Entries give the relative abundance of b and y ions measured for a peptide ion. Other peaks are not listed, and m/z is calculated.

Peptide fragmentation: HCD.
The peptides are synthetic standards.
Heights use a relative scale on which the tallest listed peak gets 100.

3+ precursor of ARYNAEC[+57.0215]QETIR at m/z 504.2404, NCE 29
175.119 32 y1
228.146 10 b2
253.130 2 b4++
288.203 15 y2
288.648 11 b5++
323.680 2 y5++
353.169 14 b6++
389.251 58 y3
391.209 3 b3
403.695 18 y6++
433.185 5 b7++
505.252 58 b4
518.293 88 y4
576.289 97 b5
646.352 73 y5
705.331 100 b6
806.383 67 y6
865.362 12 b7
935.425 6 y7
993.421 2 b8

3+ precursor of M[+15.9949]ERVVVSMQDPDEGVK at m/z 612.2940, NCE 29
147.113 8 y1
266.631 2 b4++
303.203 8 y3
316.165 12 b5++
322.666 27 y6++
365.699 14 b6++
409.215 18 b7++
432.245 15 y4
433.186 4 b3
444.209 8 y8++
509.729 5 y9++
532.255 9 b4
547.272 4 y5
596.278 2 b10++
631.323 45 b5
644.325 100 y6
730.392 54 b6
759.352 63 y7
817.424 71 b7
887.411 51 y8
948.464 25 b8
1018.451 14 y9
1105.483 16 y10
1191.550 8 b10

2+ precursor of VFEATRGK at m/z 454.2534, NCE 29
147.113 4 y1
247.144 27 b2
331.185 6 y6++
376.187 3 b3
404.719 44 y7++
461.283 10 y4
532.320 36 y5
661.363 100 y6
808.431 33 y7

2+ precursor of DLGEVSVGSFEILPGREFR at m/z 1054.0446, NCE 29
175.119 12 y1
229.118 2 b2
286.140 7 b3
322.187 30 y2
415.182 10 b4
451.230 2 y3
514.251 3 b5
601.283 2 b6
675.862 3 y11++
704.373 4 y12++
753.907 3 y13++
761.405 11 y6
797.423 8 y14++
846.957 23 y15++
874.489 2 y7
939.989 3 y17++
987.573 14 y8
996.531 100 y18++
1407.738 2 y12

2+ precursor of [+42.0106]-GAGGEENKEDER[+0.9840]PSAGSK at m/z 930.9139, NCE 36
147.113 8 y1
171.076 9 b2
228.098 23 b3
234.145 9 y2
285.119 27 b4
291.166 22 y3
362.203 17 y4
414.162 15 b5
449.235 10 y5
543.205 6 b6
546.288 100 y6
832.416 2 y8
914.385 9 b9
1029.412 15 b10
1158.455 8 b11

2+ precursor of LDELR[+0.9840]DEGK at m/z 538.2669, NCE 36
147.113 10 y1
204.134 39 y2
229.118 74 b2
333.177 32 y3
358.161 39 b3
448.204 100 y4
471.245 4 b4
605.289 13 y5
718.373 12 y6
847.416 9 y7
962.443 10 y8

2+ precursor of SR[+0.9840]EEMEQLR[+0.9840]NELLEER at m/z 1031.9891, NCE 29
175.119 33 y1
245.124 30 b2
304.162 49 y2
374.167 18 b3
433.204 82 y3
546.288 52 y4
659.372 31 y5
763.293 9 b6
788.415 12 y6
902.458 100 y7
1059.543 44 y8
1172.627 33 y9
1300.686 34 y10
1560.769 14 y12

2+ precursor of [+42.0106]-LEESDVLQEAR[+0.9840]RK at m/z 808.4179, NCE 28
285.145 52 b2
303.214 42 y2
414.187 77 b3
500.799 19 y8++
501.219 11 b4
531.336 38 y4
601.828 42 y10++
616.246 90 b5
660.379 36 y5
666.349 39 y11++
715.314 65 b6
730.871 61 y12++
788.437 74 y6
901.521 100 y7
1115.617 35 y9
1202.649 16 y10
1331.691 13 y11

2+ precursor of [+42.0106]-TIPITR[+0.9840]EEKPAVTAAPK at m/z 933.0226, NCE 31
147.113 8 y1
244.166 79 y2
257.150 4 b2
315.203 16 y3
354.202 19 b3
386.240 4 y4
467.286 4 b4
487.287 11 y5
568.334 8 b5
649.359 4 y12++
699.883 16 y13++
754.446 34 y8
804.951 100 y15++
861.493 3 y16++
882.541 15 y9
1140.626 48 y11
1297.711 8 y12
1398.759 7 y13

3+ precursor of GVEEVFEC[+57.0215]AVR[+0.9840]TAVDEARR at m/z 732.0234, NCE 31
157.097 36 b2
175.119 6 y1
286.140 19 b3
415.182 27 b4
531.300 5 y4
622.839 5 y11++
702.854 35 y12++
767.376 36 y13++
832.385 27 b15++
840.910 100 y14++
890.444 41 y15++
954.965 22 y16++
1019.487 31 y17++

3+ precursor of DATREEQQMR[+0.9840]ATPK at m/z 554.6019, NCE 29
147.113 11 y1
187.071 59 b2
244.166 87 y2
288.119 5 b3
345.213 35 y3
351.656 12 b6++
352.692 10 y6++
415.686 39 b7++
416.250 50 y4
416.721 4 y7++
444.220 6 b4
479.715 46 b8++
573.263 11 b5
573.336 51 y5
687.843 23 y11++
702.305 94 b6
704.376 89 y6
738.367 89 y12++
830.364 100 b7
832.435 43 y7
958.422 68 b8
1089.463 17 b9

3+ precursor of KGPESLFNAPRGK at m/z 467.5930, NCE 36
147.113 12 y1
186.124 10 b2
204.134 3 y2
229.148 11 y4++
264.666 11 y5++
283.176 5 b3
321.688 2 y6++
360.235 3 y3
395.222 2 y7++
412.219 6 b4
457.288 100 y4
499.251 21 b5
528.325 83 y5
608.328 3 y11++
612.335 42 b6
636.838 5 y12++
642.368 60 y6
759.404 13 b7
789.437 29 y7
873.446 12 b8
902.521 3 y8
989.553 7 y9
1118.595 3 y10

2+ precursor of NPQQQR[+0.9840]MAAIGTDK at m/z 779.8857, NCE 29
147.113 12 y1
212.103 13 b2
262.140 20 y2
340.162 36 b3
363.187 10 y3
420.209 100 y4
442.706 2 b7++
468.220 21 b4
533.293 42 y5
596.279 12 b5
604.330 39 y6
674.338 9 y12++
675.367 39 y7
722.864 82 y13++
753.364 4 b6
806.408 73 y8
955.441 3 b8
963.493 21 y9
1026.479 7 b9
1091.551 30 y10
1139.563 3 b10
1219.610 35 y11
1347.669 9 y12